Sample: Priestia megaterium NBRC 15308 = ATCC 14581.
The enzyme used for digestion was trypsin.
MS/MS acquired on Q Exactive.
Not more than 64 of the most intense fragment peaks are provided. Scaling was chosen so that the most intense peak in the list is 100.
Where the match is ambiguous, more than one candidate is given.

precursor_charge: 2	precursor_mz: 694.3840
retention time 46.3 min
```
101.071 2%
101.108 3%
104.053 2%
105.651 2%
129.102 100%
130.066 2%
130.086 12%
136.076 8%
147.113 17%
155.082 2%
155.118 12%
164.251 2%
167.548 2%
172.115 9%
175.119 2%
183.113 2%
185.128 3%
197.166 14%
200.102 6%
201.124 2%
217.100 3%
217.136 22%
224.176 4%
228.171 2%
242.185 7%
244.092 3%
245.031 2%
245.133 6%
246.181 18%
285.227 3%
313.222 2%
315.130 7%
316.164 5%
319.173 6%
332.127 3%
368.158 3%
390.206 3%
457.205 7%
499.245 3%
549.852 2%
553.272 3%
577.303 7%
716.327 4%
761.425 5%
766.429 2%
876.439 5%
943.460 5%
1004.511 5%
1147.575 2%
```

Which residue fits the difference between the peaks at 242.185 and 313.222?
The distance between the peaks is 71.037, which fits the residue mass of alanine (A), 71.037.

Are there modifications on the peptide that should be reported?
The answer is no.

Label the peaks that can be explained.
y1 +K = 147.11, y2 +V = 246.18, y5 +CLD = 577.30, y7 +AI = 761.43, y8 +D = 876.44, y10 +GA = 1004.51, b2 +KI = 242.19, b3 +A = 313.22, y1-H2O = 129.10, y1-NH3 = 130.09, y2-H2O = 228.17, b2-H2O = 224.18, a1 = 101.11, a3 = 285.23, internal AAG = 200.10, internal GAD = 244.09, internal AGAD = 315.13, internal CLD = 332.13

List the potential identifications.
KIAAGADAICLDVK [99%]

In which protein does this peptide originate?
Pyrimidine-nucleoside phosphorylase (pdp, A0A0B6ADV4), residues 188 to 201.

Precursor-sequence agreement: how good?
Expected m/z 694.3843; deviation -0.5 ppm.

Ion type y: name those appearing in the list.
y1, y2, y5, y7, y8 and y10.